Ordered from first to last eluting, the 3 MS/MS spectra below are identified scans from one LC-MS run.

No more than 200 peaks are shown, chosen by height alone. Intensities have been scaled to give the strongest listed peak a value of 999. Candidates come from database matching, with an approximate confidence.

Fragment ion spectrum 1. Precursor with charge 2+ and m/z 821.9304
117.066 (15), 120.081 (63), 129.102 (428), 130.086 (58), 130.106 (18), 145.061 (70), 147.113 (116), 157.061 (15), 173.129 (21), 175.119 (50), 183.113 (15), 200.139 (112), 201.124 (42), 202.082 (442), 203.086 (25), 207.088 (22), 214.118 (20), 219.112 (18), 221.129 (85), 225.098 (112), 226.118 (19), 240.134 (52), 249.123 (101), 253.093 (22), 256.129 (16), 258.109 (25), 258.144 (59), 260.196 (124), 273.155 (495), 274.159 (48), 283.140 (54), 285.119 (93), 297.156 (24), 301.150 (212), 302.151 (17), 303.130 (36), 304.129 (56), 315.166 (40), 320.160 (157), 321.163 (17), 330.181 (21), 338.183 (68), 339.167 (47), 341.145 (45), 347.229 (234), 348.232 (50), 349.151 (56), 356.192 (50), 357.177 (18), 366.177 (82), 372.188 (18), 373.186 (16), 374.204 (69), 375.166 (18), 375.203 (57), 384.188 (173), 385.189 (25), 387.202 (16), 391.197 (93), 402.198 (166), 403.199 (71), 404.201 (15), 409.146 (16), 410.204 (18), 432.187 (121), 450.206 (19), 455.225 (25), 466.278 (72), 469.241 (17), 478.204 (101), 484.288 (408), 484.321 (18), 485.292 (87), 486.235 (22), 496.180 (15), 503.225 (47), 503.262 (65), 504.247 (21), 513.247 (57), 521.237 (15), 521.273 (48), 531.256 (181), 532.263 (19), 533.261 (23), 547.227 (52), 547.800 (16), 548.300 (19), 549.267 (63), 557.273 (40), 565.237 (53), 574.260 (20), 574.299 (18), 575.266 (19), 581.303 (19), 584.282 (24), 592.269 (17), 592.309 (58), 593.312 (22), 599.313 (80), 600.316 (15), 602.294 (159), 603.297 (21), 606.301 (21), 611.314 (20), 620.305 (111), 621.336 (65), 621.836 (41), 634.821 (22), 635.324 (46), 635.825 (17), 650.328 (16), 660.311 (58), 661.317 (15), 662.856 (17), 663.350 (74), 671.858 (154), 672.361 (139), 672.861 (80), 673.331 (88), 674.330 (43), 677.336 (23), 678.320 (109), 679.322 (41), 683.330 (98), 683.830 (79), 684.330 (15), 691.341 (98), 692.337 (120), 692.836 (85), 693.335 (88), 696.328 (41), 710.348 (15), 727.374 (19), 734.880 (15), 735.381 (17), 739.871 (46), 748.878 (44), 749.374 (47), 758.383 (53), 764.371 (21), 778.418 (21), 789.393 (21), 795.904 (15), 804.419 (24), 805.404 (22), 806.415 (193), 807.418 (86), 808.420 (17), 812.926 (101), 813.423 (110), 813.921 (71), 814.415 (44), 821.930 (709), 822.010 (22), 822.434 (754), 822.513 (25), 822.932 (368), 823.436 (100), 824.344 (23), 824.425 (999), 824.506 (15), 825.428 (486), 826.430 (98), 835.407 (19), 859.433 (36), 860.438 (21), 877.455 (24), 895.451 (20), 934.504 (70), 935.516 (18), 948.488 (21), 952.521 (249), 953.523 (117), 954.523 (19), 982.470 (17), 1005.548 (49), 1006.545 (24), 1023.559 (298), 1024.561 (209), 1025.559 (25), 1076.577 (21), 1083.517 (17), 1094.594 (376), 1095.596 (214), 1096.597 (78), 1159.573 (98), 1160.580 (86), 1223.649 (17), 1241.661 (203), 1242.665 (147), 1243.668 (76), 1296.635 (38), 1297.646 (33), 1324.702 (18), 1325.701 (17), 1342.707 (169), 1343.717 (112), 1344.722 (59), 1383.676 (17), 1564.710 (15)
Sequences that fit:
1. SGGVTFAAKPQDHSLK, probability 0.99
Chemical formula: C72H115N21O23
Matched intensity: 87%
Organism: Aliivibrio salmonicida
Measured neutral mass: 1641.846 Da
Explained peaks: 147.113 y1 +K, 260.196 y2 +L, 347.229 y3 +S, 484.288 y4 +H, 599.313 y5 +D, 727.374 y6 +Q, 824.425 y7 +P, 952.521 y8 +K, 1023.559 y9 +A, 1094.594 y10 +A, 547.800 y10²⁺, 1241.661 y11 +F, 621.336 y11²⁺, 1342.707 y12 +T, 671.858 y12²⁺, 778.418 y15²⁺ +GGV, 145.061 b2 +SG, 202.082 b3 +G, 301.150 b4 +V, 402.198 b5 +T, 549.267 b6 +F, 620.305 b7 +A, 691.341 b8 +A, 1159.573 b12, 1296.635 b13 +H, 1383.676 b14 +S, 692.337 b14²⁺, 748.878 b15²⁺ +L, 129.102 y1-H2O, 130.086 y1-NH3, 466.278 y4-H2O, 581.303 y5-H2O, 710.348 y6-NH3, 806.415 y7-H2O, 934.504 y8-H2O, 1005.548 y9-H2O, 1076.577 y10-H2O, 1223.649 y11-H2O, 1324.702 y12-H2O, 662.856 y12-H2O²⁺, 663.350 y12-NH3²⁺, 283.140 b4-H2O, 384.188 b5-H2O, 531.256 b6-H2O, 602.294 b7-H2O, 673.331 b8-H2O, 683.330 b14-H2O²⁺, 739.871 b15-H2O²⁺, 117.066 a2, 273.155 a4, 374.204 a5, 521.273 a6, 592.309 a7, 812.926 p-H2O²⁺, 813.423 p-NH3²⁺, 821.930 p²⁺, 173.129 int. VT-CO, 183.113 int. VT-H2O, 200.139 int. AK, 201.124 int. VT, 207.088 int. HS-H2O, 214.118 int. GGV, 219.112 int. FA, 221.129 int. TF-CO, 225.098 int. HS, 226.118 int. PQ, 240.134 int. GVT-H2O, 249.123 int. TF, 253.093 int. DH, 258.144 int. GVT, 302.151 int. TFA-H2O, 315.166 int. GGVT, 320.160 int. TFA, 338.183 int. HSL, 341.145 int. PQD, 391.197 int. TFAA, 469.241 int. KPQD, 478.204 int. PQDH, 565.237 int. PQDHS, 678.320 int. PQDHSL, 120.081 immonium F, 130.106 y1-H2O iso1, 203.086 b3 iso1, 274.159 a4 iso1, 321.163 int. TFA iso1, 348.232 y3 iso1, 385.189 b5-H2O iso1, 403.199 b5 iso1, 404.201 b5 iso2, 485.292 y4 iso1, 532.263 b6-H2O iso1, 548.300 y10²⁺ iso1, 593.312 a7 iso1, 600.316 y5 iso1, 603.297 b7-H2O iso1, 621.836 y11²⁺ iso1, 672.361 y12²⁺ iso1, 672.861 y12²⁺ iso2, 674.330 b8-H2O iso1, 679.322 int. PQDHSL iso1, 683.830 b14-H2O²⁺ iso1, 684.330 b14-H2O²⁺ iso2, 692.836 b14²⁺ iso1, 693.335 b14²⁺ iso2, 749.374 b15²⁺ iso1, 807.418 y7-H2O iso1, 808.420 y7-H2O iso2, 813.921 p-NH3²⁺ iso1, 814.415 p-NH3²⁺ iso2, 822.434 p²⁺ iso1, 822.932 p²⁺ iso2, 823.436 p²⁺ iso3, 825.428 y7 iso1, 826.430 y7 iso2, 935.516 y8-H2O iso1, 953.523 y8 iso1, 954.523 y8 iso2, 1006.545 y9-H2O iso1, 1024.561 y9 iso1, 1025.559 y9 iso2, 1095.596 y10 iso1, 1096.597 y10 iso2, 1160.580 b12 iso1, 1242.665 y11 iso1, 1243.668 y11 iso2, 1297.646 b13 iso1, 1325.701 y12-H2O iso1, 1343.717 y12 iso1, 1344.722 y12 iso2

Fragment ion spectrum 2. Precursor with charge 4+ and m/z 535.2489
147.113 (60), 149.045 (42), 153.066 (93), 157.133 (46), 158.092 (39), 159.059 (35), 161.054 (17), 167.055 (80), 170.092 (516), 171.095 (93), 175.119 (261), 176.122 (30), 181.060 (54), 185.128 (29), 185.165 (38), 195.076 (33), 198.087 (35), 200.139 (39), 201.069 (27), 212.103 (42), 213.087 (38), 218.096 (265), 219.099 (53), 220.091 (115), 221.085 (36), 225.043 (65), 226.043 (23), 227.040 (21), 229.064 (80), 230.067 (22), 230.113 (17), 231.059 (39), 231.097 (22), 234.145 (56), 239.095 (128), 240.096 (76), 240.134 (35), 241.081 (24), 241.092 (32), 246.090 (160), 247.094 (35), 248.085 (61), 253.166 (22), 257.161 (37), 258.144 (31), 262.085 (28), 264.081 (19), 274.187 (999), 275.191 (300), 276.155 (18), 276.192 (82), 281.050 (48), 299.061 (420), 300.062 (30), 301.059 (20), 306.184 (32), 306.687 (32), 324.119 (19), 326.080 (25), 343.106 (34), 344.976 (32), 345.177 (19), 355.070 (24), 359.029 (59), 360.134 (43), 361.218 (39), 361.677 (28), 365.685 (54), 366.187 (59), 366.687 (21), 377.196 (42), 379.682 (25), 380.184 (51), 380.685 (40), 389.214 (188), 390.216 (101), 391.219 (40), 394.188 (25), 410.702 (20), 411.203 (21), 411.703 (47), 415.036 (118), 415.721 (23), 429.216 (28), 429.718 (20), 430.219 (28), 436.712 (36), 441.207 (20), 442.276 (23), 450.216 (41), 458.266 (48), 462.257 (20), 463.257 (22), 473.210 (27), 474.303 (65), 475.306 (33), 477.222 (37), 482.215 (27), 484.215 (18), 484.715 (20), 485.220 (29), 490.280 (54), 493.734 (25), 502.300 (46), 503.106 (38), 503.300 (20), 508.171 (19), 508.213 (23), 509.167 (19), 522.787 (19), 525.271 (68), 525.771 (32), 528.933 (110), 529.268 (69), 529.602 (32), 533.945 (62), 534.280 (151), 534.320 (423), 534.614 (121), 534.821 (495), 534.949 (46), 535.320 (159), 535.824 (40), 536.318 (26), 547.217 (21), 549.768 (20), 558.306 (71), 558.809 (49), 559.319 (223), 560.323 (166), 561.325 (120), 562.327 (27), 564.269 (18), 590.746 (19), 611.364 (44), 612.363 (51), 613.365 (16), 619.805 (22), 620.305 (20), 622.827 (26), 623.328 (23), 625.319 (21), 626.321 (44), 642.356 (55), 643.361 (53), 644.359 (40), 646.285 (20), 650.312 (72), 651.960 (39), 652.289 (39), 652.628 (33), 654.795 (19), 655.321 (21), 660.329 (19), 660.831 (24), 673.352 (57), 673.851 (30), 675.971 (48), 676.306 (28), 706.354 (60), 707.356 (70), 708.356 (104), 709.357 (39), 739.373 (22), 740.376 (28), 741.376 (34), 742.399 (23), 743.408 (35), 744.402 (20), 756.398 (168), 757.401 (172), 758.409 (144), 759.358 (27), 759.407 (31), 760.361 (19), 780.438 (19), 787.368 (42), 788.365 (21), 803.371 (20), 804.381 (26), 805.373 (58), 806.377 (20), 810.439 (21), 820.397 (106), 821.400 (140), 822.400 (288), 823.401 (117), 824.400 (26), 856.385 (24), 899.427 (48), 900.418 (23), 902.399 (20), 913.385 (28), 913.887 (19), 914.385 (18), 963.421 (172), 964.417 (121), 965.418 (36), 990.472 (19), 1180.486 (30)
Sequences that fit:
1. IAKEEMQKDYDHC[Carbamidomethyl]LAMR, probability 0.90
Chemical formula: C89H144N26O29S3
Matched intensity: 7%
Organism: Aliivibrio salmonicida
Measured neutral mass: 2136.966 Da
Explained peaks: 175.119 y1 +R, 377.196 y3 +AM, 490.280 y4 +L, 650.312 y5 +C[Carbamidomethyl], 787.368 y6 +H, 394.188 y6²⁺, 902.399 y7 +D, 1180.486 y9 +DY, 590.746 y9²⁺, 654.795 y10²⁺ +K, 913.385 y14²⁺, 651.960 y15³⁺ +K, 185.128 b2 +IA, 158.092 y1-NH3, 646.285 y10-NH3²⁺, 157.133 a2, 176.122 y1 iso1, 652.289 y15³⁺ iso1, 652.628 y15³⁺ iso2, 788.365 y6 iso1, 913.887 y14²⁺ iso1, 914.385 y14²⁺ iso2

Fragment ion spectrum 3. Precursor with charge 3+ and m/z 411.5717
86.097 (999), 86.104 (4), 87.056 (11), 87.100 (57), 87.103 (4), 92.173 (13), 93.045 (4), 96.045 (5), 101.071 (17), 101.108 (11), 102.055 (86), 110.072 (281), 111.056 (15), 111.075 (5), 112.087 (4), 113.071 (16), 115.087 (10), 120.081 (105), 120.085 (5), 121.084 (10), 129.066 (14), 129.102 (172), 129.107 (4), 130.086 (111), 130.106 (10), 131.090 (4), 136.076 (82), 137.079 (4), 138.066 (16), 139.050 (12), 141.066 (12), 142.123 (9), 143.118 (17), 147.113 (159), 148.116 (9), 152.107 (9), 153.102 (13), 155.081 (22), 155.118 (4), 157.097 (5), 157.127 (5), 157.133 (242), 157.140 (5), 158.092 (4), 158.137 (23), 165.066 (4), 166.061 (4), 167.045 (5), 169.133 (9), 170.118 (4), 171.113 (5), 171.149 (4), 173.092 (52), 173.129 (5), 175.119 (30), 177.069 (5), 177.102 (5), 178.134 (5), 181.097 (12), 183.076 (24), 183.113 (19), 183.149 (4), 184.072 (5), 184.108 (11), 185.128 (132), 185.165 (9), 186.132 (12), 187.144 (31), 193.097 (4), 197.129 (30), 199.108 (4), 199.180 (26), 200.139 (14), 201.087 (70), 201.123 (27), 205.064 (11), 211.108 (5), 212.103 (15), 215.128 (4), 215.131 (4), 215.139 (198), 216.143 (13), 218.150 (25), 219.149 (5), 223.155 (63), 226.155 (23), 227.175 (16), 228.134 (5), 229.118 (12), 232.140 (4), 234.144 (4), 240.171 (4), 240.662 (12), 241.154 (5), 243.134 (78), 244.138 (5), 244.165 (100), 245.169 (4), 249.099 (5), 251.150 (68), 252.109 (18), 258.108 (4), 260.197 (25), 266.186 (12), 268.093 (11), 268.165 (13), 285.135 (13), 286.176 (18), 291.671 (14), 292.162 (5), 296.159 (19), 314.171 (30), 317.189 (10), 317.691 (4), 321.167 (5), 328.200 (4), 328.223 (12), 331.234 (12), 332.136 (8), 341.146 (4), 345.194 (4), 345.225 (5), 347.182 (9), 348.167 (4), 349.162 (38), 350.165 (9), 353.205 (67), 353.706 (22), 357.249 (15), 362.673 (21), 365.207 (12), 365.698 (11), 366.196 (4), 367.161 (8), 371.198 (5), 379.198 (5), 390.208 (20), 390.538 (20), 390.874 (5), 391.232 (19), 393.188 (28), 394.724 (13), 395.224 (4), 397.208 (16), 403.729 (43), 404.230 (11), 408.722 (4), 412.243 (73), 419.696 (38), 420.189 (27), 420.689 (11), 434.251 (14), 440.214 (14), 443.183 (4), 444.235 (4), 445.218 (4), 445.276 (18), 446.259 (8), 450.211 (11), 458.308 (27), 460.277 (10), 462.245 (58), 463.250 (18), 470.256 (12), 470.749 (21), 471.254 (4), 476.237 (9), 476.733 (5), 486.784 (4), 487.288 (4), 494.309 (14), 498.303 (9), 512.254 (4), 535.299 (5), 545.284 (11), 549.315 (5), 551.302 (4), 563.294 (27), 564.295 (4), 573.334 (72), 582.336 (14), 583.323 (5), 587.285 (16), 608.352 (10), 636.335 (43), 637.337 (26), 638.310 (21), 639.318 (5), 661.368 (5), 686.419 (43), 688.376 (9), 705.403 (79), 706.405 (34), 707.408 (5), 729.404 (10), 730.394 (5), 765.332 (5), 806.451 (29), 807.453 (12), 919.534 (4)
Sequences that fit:
1. IEALTPNHLPK, probability 0.99
Chemical formula: C56H93N15O16
Matched intensity: 67%
Organism: Aliivibrio salmonicida
Measured neutral mass: 1231.693 Da
Explained peaks: 147.113 y1 +K, 244.165 y2 +P, 357.249 y3 +L, 494.309 y4 +H, 608.352 y5 +N, 705.403 y6 +P, 353.205 y6²⁺, 806.451 y7 +T, 403.729 y7²⁺, 919.534 y8 +L, 243.134 b2 +IE, 314.171 b3 +A, 129.102 y1-H2O, 130.086 y1-NH3, 226.155 y2-H2O, 688.376 y6-NH3, 394.724 y7-H2O²⁺, 486.784 y9-H2O²⁺, 551.302 y10-H2O²⁺, 296.159 b3-H2O, 215.139 a2, 286.176 a3, 157.133 int. AL-CO, 171.113 int. TP-CO, 173.092 int. EA-CO, 181.097 int. TP-H2O, 183.076 int. EA-H2O, 184.108 int. PN-CO, 185.128 int. AL, 199.108 int. TP, 201.087 int. EA, 212.103 int. PN, 223.155 int. HL-CO, 251.150 int. HL, 252.109 int. NH, 349.162 int. PNH, 450.211 int. TPNH, 462.245 int. PNHL, 86.097 immonium L/I, 87.056 immonium N, 101.108 immonium K, 102.055 immonium E, 110.072 immonium H, 87.100 immonium L/I iso1, 111.075 immonium H iso1, 130.106 y1-H2O iso1, 131.090 y1-NH3 iso1, 148.116 y1 iso1, 158.137 int. AL-CO iso1, 186.132 int. AL iso1, 216.143 a2 iso1, 244.138 b2 iso1, 245.169 y2 iso1, 350.165 int. PNH iso1, 353.706 y6²⁺ iso1, 395.224 y7-H2O²⁺ iso1, 404.230 y7²⁺ iso1, 463.250 int. PNHL iso1, 487.288 y9-H2O²⁺ iso1, 706.405 y6 iso1, 707.408 y6 iso2, 807.453 y7 iso1
Probable co-eluting peptide: M[Oxidation]GAEVFHNLAK [z=3] - 205.064 b2, 218.150 y2, 331.234 y3, 445.276 y4, 582.336 y5, 729.404 y6

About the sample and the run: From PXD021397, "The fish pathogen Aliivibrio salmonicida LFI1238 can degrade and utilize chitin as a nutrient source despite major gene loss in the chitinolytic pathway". Sample species: Aliivibrio salmonicida LFI1238. The digestion used trypsin. Which instrument and fragmentation? Q Exactive and HCD.